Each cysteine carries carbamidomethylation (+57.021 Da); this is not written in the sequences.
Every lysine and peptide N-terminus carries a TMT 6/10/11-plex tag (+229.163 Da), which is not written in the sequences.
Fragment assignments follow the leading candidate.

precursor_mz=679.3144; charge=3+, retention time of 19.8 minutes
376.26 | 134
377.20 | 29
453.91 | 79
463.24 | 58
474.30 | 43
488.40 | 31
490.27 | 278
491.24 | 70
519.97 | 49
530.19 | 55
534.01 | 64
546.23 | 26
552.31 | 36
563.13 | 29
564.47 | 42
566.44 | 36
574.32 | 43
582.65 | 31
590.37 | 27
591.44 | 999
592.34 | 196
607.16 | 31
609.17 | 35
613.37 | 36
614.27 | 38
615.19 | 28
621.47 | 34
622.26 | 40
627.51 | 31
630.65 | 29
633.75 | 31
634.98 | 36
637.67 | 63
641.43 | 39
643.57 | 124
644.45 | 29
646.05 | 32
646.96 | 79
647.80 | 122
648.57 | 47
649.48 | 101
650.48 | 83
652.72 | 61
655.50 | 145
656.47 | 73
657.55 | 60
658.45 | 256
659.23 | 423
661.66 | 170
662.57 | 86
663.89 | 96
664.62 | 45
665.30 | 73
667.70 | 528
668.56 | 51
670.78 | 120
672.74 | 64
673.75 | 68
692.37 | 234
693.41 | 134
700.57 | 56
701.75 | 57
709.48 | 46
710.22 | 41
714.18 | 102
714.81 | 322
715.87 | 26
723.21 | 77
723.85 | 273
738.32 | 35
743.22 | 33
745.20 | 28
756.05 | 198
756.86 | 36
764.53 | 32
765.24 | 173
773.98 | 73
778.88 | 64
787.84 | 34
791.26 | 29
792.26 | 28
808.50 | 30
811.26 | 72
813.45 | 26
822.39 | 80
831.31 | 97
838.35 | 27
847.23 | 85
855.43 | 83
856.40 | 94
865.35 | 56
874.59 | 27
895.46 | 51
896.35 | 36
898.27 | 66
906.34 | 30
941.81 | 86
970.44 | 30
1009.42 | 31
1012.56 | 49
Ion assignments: 376.26 y1 +K, 490.27 y2 +N, 692.37 y4 +TT, 855.43 y5 +Y, 970.44 y6 +D, 530.19 b2 +YH, 791.26 b4 +CT, 906.34 b5 +D, 831.31 b11++, 663.89 b8-H2O++, 591.44 y3 or b7++, 377.20 y1 13C, 491.24 y2 13C, 693.41 y4 13C
Call: YHCTDCDYTTNK [99%]
Formula: C80[13C]8H132N20[15N]2O29S2; Calculated monoisotopic mass: 2034.9181 Da; Mass error: +1.6 ppm; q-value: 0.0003; Protein: Zinc finger Y-chromosomal protein (ZFY, P08048); Location: 452-463; Protein's organism: Homo sapiens

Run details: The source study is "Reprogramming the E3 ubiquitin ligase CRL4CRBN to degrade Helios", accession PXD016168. Material from Homo sapiens was analysed. Conditions of this sample: run type: fraction series; strain: Jurkat; material: cells; health: T-cell acute lymphoblastic leukemia cell line; time: 4 hours; tmt channels: vehicle (DMSO) x3, ALV1 1 µM, ALV2 1 µM; fraction: 5. The sample was digested using trypsin. The instrument was Orbitrap Fusion Lumos, and the fragmentation method was CID. MS2 resolution: low (0.5 m/z tolerance).